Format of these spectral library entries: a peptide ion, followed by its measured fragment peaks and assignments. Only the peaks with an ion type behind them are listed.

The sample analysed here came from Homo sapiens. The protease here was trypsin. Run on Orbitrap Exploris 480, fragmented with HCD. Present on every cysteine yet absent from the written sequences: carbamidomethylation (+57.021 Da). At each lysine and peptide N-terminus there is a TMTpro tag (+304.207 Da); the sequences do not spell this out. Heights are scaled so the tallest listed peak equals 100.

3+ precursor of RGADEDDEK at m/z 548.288
305.214 56 whole tag
352.704 67 b_4^2
451.320 100 y_1
474.738 46 b_6^2
532.251 54 b_7^2
580.359 47 y_2
596.777 12 b_8^2
687.378 20 b_4-NH3
695.396 31 y_3
704.401 40 b_4
816.419 14 b_5-NH3
939.458 13 y_5
948.471 20 b_6
1063.499 33 b_7
Assignment confidence: 95%

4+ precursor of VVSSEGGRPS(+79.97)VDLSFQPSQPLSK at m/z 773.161
120.081 35 imm(F)
157.097 6 internal-PS-CO
167.082 7 internal-PS-H2O
183.149 19 internal-PL-CO
185.092 8 internal-PS
211.144 9 internal-PL
295.140 20 internal-QPS-H2O
305.214 8 whole tag
313.151 17 internal-QPS
374.748 17 y_4^2
376.287 5 a_1
404.283 18 b_1
429.773 7 y_5-H2O^2
451.320 31 y_1
503.351 8 b_2
538.352 77 y_2
538.804 11 b_8^2
621.841 9 b_10-H3PO4^2
651.436 24 y_3
671.377 10 b_11-H3PO4^2
671.878 10 b_11-H3PO4^2 M+1
728.889 21 b_12-H3PO4^2
729.390 28 b_12-H3PO4^2 M+1
748.489 100 y_4
777.877 14 b_12^2
778.379 19 b_12^2 M+1
785.429 7 b_13-H3PO4^2
785.932 11 b_13-H3PO4^2 M+1
806.458 5 b_5
828.948 10 b_14-H3PO4^2
829.449 15 b_14-H3PO4^2 M+1
834.420 8 b_13^2
834.922 9 b_13^2 M+1
859.524 5 y_5-NH3
868.931 19 b_14-H2O^2
869.432 32 b_14-H2O^2 M+1
942.464 6 b_15-H2O^2
942.965 9 b_15-NH3^2
966.512 17 b_16-H3PO4^2
1015.498 6 b_16^2
1059.571 6 b_8-NH3
1076.602 7 b_8
Assignment confidence: 99%

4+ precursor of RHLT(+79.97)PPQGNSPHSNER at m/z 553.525
110.071 26 imm(H)
112.087 7 imm(R-NH3)
175.119 25 y_1
185.092 7 internal-SP
226.119 6 internal-PQ
235.119 9 internal-PH
305.217 7 whole tag
321.651 25 y_5^2
370.178 16 y_6^2
397.751 100 b_4-H3PO4^2
418.204 9 y_3
446.278 8 b_5-H3PO4^2
461.316 6 b_1
487.227 9 y_4-H2O
494.235 9 internal-PPQGN
505.237 51 y_4
529.031 14 parent-H3PO4^4
529.277 19 parent-H3PO4^4 M+1
558.833 8 b_7-H3PO4^2
563.257 7 y_10^2
587.344 13 b_8-H3PO4^2
611.779 13 y_11^2
642.296 31 y_5
644.364 16 b_9-H3PO4^2
651.799 8 y_12-NH3^2
660.308 18 y_12^2
687.880 6 b_10-H3PO4^2
739.348 44 y_6
794.493 20 b_4-H3PO4
826.381 8 y_7
997.445 13 y_9
1125.503 8 y_10
1222.564 9 y_11
Assignment confidence: 99%

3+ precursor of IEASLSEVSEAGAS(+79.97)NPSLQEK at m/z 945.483
167.082 10 internal-PS-H2O
185.092 12 internal-PS
199.071 13 internal-SE-H2O
217.082 22 internal-SE
305.215 21 whole tag
390.304 7 a_1
418.298 25 b_1
451.320 89 y_1
494.787 11 y_6-NH3^2
503.299 38 y_6^2
547.342 25 b_2
562.353 13 y_2-H2O
580.362 96 y_2
618.378 39 b_3
687.400 28 b_4-H2O
690.408 13 y_3-H2O
691.396 34 y_3-NH3
705.410 67 b_4
708.421 84 y_3
800.488 20 b_5-H2O
818.494 59 b_5
821.505 49 y_4
887.516 30 b_6-H2O
890.527 9 y_5-H2O
905.526 43 b_6
908.537 33 y_5
987.583 14 y_6-H2O
988.572 9 y_6-NH3
1005.590 87 y_6
1016.560 33 b_7-H2O
1034.569 100 b_7
1105.645 7 a_8
1133.637 61 b_8
1188.663 12 y_8-H3PO4
1202.656 15 b_9-H2O
1220.673 23 b_9
1316.717 20 y_10-H3PO4
1331.701 14 b_10-H2O
1349.711 19 b_10
1420.751 23 b_11
1477.772 14 b_12
Assignment confidence: 99%